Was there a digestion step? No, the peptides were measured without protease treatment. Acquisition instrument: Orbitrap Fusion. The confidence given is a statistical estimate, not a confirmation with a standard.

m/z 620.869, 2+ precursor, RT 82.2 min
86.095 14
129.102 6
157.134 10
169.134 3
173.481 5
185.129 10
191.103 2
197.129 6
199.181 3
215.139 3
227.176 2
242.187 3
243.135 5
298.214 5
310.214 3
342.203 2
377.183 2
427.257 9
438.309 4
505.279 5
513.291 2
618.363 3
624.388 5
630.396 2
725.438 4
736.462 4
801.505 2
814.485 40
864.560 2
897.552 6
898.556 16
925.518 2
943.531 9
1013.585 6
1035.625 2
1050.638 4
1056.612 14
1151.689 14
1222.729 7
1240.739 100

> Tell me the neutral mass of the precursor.
From (m/z − 1.00728) × 2 we get 1239.723 Da.

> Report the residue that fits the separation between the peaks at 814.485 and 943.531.
Taking the difference yields 129.046, in agreement with glutamate (E), residue mass 129.043.

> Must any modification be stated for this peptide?
Modifications to report: none.

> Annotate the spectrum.
m/z 86.095: immonium L/I
m/z 157.134: a2+
m/z 169.134: internal PV-CO
m/z 185.129: b2+
m/z 191.103: y2+
m/z 197.129: internal PV
m/z 199.181: internal II-CO
m/z 215.139: internal IE-CO
m/z 227.176: internal II
m/z 242.187: internal IK
m/z 243.135: internal IE
m/z 298.214: b3+
m/z 310.214: internal PVI
m/z 377.183: y3+
m/z 427.257: b4+
m/z 438.309: internal PVIK
m/z 505.279: y4+
m/z 618.363: y5+
m/z 624.388: internal PVIKW
m/z 725.438: internal PVIKWT
m/z 736.462: b7+
m/z 814.485: y7+
m/z 864.560: b8+
m/z 925.518: y8-H2O+
m/z 943.531: y8+
m/z 1050.638: b9+
m/z 1056.612: y9+
m/z 1151.689: b10+
m/z 1240.739: precursor+

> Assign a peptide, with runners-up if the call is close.
AIIEPVIKWTA
Probability correct: 0.99

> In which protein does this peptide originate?
Kelch-like protein 23 (KLHL23, Q8NBE8), residues 199 to 209.

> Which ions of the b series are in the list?
b2, b3, b4, b7, b8, b9 and b10.

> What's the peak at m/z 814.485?
Identity of m/z 814.485: y7+ - the last 7 residues (PVIKWTA), charge 1+.